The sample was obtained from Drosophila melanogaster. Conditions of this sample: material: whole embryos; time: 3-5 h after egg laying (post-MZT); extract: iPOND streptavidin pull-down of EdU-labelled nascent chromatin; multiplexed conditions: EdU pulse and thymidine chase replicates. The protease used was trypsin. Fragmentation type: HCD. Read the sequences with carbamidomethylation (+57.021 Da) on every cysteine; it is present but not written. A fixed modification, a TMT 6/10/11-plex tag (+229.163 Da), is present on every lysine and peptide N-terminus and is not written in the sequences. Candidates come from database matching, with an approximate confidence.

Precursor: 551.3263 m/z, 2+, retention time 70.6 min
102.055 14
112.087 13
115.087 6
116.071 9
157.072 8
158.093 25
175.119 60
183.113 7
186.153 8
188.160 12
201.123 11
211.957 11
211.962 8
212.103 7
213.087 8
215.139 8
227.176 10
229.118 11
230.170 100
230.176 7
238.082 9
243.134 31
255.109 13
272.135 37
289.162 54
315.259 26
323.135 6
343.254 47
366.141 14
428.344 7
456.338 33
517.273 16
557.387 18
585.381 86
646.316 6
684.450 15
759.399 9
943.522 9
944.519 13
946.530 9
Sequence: LLEVENR
Confidence: 0.99
Could also be: none
Modified residues: only the fixed ones; Molecular formula: C45[13C]4H85N12[15N]O15; Precursor mass error: -1.1 ppm; Matched intensity: 78%; Bond coverage: 6 of 6; From protein: LD23647p (Dmel\CG5787, Q9VK59); Residues: 154-160; Protein's organism: Drosophila melanogaster
Peak identities: Imm-E at 102.055, Imm-R-NH3 at 112.087, y1-NH3 at 158.093, y1 at 175.119, internal-EV-CO at 201.123, internal-LE-CO at 215.139, internal-EV at 229.118, cleaved tag at 230.170, internal-LE at 243.134, y2-NH3 at 272.135, y2 at 289.162, a1 at 315.259, b1 at 343.254, a2 at 428.344, b2 at 456.338, y4 at 517.273, a3 at 557.387, b3 at 585.381, y5 at 646.316, b4 at 684.450, y6 at 759.399